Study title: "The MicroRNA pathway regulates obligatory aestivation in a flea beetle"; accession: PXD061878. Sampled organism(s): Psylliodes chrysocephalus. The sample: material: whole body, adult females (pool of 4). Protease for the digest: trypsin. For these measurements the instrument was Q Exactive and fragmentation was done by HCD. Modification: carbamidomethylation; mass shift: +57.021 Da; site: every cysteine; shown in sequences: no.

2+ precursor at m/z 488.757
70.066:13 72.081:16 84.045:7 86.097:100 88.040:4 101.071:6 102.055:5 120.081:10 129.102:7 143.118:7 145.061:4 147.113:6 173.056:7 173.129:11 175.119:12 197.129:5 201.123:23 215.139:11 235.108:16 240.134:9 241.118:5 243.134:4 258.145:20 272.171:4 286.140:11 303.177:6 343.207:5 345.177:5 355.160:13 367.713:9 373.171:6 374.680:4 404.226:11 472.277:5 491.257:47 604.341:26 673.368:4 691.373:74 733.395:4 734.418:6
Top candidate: N(+0.98)GISLSTGAR (98%)
Modifications: deamidation on N1 | Theoretical neutral mass: 975.4985 Da | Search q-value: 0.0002 | Protein: Titin (PSYICH_LOCUS13344, A0A9P0D1M7) | Precursor neutral mass: 975.499 Da
Ions assigned: 86.10 (imm(L/I)); 88.04 (a1); 145.06 (a2); 173.06 (b2); 173.13 (internal IS-CO); 175.12 (y1); 201.12 (internal IS); 258.15 (a3); 286.14 (b3); 303.18 (y3); 345.18 (a4); 355.16 (b4-H2O); 373.17 (b4); 404.23 (y4); 491.26 (y5); 604.34 (y6); 673.37 (y7-H2O); 691.37 (y7)